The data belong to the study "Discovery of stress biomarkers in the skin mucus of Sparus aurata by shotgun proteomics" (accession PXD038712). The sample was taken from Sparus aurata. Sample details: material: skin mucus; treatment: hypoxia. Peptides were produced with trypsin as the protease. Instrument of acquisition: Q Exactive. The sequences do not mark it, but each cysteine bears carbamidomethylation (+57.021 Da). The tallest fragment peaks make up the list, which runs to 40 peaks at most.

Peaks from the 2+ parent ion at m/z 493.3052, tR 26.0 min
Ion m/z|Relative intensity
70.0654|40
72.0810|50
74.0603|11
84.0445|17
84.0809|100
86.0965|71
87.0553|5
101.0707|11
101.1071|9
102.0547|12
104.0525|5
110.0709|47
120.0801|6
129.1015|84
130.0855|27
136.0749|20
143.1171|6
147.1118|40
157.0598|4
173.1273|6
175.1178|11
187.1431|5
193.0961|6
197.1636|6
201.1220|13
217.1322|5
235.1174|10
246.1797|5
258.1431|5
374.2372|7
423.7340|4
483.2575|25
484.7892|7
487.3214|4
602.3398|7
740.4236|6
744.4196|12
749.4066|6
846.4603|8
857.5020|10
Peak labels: 72.0810 is V immonium | 84.0445 is E-H2O immonium | 84.0809 is K-NH3 immonium | 86.0965 is L/I immonium | 101.0707 is Q immonium | 101.1071 is a1 | 102.0547 is E immonium | 129.1015 is y1-H2O | 130.0855 is y1-NH3 | 147.1118 is y1 | 246.1797 is y2 | 374.2372 is y4 | 484.7892 is precursor-NH3^2 | 487.3214 is y5 | 740.4236 is b7 | 744.4196 is y7 | 857.5020 is y8
Proposed peptide: KLEQLGAVK
Est. probability: 0.99
Modifications: none | Formula: C44H80N12O13 | Calculated monoisotopic mass: 984.5968 Da | Precursor error: -0.9 ppm | Bond coverage: 6 of 8 | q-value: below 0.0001 | From protein: Mediator of RNA polymerase II transcription subunit 20 (MED20, A0A671TKL2) | Position in protein: 48-56 | Taxon: Sparus aurata | Neutral mass: 984.596 Da